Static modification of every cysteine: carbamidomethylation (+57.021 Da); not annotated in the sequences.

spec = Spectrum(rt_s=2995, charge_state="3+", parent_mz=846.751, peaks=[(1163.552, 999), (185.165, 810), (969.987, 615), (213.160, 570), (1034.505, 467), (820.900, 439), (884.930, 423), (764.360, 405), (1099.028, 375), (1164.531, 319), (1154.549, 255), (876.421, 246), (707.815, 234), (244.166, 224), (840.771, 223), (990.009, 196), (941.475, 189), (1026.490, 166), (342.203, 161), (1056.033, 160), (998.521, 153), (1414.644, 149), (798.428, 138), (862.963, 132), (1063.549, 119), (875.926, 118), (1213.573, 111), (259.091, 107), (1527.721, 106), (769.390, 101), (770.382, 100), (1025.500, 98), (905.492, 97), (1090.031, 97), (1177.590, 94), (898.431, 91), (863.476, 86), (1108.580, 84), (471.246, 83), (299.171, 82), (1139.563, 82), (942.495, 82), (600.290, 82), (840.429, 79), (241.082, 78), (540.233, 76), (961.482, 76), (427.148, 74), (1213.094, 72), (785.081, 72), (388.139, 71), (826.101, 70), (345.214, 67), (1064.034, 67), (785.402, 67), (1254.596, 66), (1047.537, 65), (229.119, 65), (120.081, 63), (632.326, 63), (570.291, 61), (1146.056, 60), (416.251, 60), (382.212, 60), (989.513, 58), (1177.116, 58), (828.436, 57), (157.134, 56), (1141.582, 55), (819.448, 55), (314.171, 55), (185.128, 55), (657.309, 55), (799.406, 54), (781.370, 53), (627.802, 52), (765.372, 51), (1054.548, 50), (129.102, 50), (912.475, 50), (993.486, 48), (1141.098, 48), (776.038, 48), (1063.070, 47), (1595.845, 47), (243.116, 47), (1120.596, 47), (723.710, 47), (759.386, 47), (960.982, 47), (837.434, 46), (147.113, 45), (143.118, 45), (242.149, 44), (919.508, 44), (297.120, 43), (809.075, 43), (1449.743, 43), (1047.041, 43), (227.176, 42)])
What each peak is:
* 147.113 = y1 +K
* 244.166 = y2 +P
* 345.214 = y3 +T
* 416.251 = y4 +A
* 632.326 = y6 +SE
* 769.390 = y7 +H
* 898.431 = y8 +E
* 1026.490 = y9 +Q
* 1139.563 = y10 +I
* 570.291 = y10 2+
* 1254.596 = y11 +D
* 627.802 = y11 2+
* 1414.644 = y12 +C
* 707.815 = y12 2+
* 1527.721 = y13 +L
* 764.360 = y13 2+
* 820.900 = y14 2+ +L
* 884.930 = y15 2+ +Q
* 941.475 = y16 2+ +L
* 969.987 = y17 2+ +G
* 1034.505 = y18 2+ +E
* 1099.028 = y19 2+ +E
* 1163.552 = y20 2+ +E
* 776.038 = y20 3+
* 1213.094 = y21 2+ +V
* 213.160 = b2 +LV
* 342.203 = b3 +E
* 471.246 = b4 +E
* 600.290 = b5 +E
* 657.309 = b6 +G
* 129.102 = y1-H2O
* 875.926 = y15-H2O 2+
* 876.421 = y15-NH3 2+
* 960.982 = y17-H2O 2+
* 961.482 = y17-NH3 2+
* 1025.500 = y18-H2O 2+
* 1090.031 = y19-H2O 2+
* 1154.549 = y20-H2O 2+
* 185.165 = a2
* 227.176 = LL internal
* 229.119 = VE internal
* 241.082 = EE-H2O internal
* 242.149 = LQ internal
* 259.091 = EE internal
* 299.171 = GLQ internal
* 388.139 = EEE internal
First choice: LVEEEGLQLLCDIQEHSEATPK
Confidence in the match: 0.99
Also possible: none
Modified residues: only the fixed ones; Formula: C108H176N28O40S; Monoisotopic mass: 2537.2319 Da; Share of listed intensity explained: 68%; Neutral mass: 2537.231 Da; Residues whose order the peaks leave open: S17-E18

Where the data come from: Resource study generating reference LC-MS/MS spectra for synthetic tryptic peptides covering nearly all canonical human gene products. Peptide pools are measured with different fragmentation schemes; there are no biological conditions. Sample details: run type: standard. Precursor fragmentation: HCD. These are synthetic peptides, not a digest.